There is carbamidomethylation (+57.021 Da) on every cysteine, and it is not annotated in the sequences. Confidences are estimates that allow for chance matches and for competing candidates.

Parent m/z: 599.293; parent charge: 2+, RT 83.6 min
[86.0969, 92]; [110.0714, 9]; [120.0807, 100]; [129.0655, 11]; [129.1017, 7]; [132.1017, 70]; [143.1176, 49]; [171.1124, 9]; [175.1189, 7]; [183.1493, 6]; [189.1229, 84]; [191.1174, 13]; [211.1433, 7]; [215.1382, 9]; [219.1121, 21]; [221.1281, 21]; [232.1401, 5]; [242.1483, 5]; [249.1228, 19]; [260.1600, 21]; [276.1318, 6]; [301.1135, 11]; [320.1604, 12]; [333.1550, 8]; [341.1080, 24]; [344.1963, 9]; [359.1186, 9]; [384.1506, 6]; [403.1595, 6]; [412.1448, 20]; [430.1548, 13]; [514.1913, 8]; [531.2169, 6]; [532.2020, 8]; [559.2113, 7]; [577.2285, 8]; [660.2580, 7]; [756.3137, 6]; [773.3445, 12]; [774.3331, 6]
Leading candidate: EDNAFLTFAGL, firm, 99%
Mods: none
Elemental formula: C55H80N12O18
Calculated monoisotopic mass: 1196.5714 Da
From protein: Nitrite and sulphite reductase 4Fe-4S region (Moth_0506, Q2RL53)
Organism: Moorella thermoacetica
Neutral mass: 1196.571 Da
Order not fixed by the main ion series: E1-N3, L6-F8
Annotated peaks: 86.0969 (Imm-L/I); 120.0807 (Imm-F); 129.0655 (internal-AG); 132.1017 (y1+); 171.1124 (y2-H2O+); 189.1229 (y2+); 191.1174 (internal-AF-CO); 215.1382 (internal-LT); 219.1121 (internal-AF); 221.1281 (internal-TF-CO); 242.1483 (y3-H2O+); 249.1228 (internal-TF); 260.1600 (y3+); 276.1318 (internal-FAG); 301.1135 (internal-DNA); 320.1604 (internal-TFA); 333.1550 (internal-NAF); 341.1080 (b3-H2O+); 359.1186 (b3+); 412.1448 (b4-H2O+); 430.1548 (b4+); 559.2113 (b5-H2O+); 577.2285 (b5+); 773.3445 (b7-H2O+); 774.3331 (b7-NH3+)

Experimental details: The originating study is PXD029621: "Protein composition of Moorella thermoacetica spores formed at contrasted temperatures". In terms of species, the sample is from Moorella thermoacetica ATCC 39073. The study asks how sporulation temperature affects the structure and protein composition of Moorella thermoacetica spores. Spores were produced at the optimal (55 °C) or low-limit (45 °C) temperature, and total spore protein extracts were compared by label-free shotgun proteomics on three biological replicates per temperature. Spores lysed by bead beating, proteins given a short SDS-PAGE migration and in-gel trypsin digestion; nanoLC C18 75-min gradient on a Q Exactive Plus, data-dependent HCD, label-free spectral counting. Conditions of this sample: strain: ATCC 39073; material: spores; treatment: sporulation at 55 °C; medium: meat liver agar; extract: total spore protein extract. Digestion enzyme: trypsin. MS/MS on Exactive Plus, fragmentation by HCD.